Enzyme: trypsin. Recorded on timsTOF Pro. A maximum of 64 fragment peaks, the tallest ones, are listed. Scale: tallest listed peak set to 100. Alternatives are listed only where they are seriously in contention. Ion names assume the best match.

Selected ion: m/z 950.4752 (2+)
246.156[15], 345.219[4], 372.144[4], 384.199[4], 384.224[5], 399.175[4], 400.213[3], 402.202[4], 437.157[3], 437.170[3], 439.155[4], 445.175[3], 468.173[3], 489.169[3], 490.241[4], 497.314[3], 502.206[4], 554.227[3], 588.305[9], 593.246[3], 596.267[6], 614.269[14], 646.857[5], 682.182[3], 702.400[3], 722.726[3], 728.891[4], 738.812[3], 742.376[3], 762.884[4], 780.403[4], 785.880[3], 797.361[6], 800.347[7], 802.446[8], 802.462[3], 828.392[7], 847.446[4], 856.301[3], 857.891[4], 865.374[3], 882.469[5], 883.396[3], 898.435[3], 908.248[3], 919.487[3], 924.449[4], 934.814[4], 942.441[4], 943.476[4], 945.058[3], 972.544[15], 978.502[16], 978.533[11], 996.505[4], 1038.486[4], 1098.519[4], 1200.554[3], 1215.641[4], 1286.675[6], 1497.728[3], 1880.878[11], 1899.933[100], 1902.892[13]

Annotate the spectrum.
y2 +AR	246.156
y3 +V	345.219
y5 +EN	588.305
y7 +TL	802.446
y9 +GL	972.544
y11 +DQ	1215.641
y12 +A	1286.675
y14++ +GL	728.891
b7	614.269
b9 +AD	800.347
b12 +QGL	1098.519
b7-H2O	596.267
precursor	1899.933

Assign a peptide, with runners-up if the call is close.
GEDAAGLADQGLTLENVAR - 99%

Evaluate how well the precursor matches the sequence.
The theoretical m/z is 950.4740, which gives an error of +1.3 ppm.

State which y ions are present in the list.
y2, y3, y5, y7, y9, y11, y12 and y14.

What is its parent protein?
citrate synthase (unknown stereospecificity) (CCNA_03758, A0A0H3CD20), residues 93 to 111.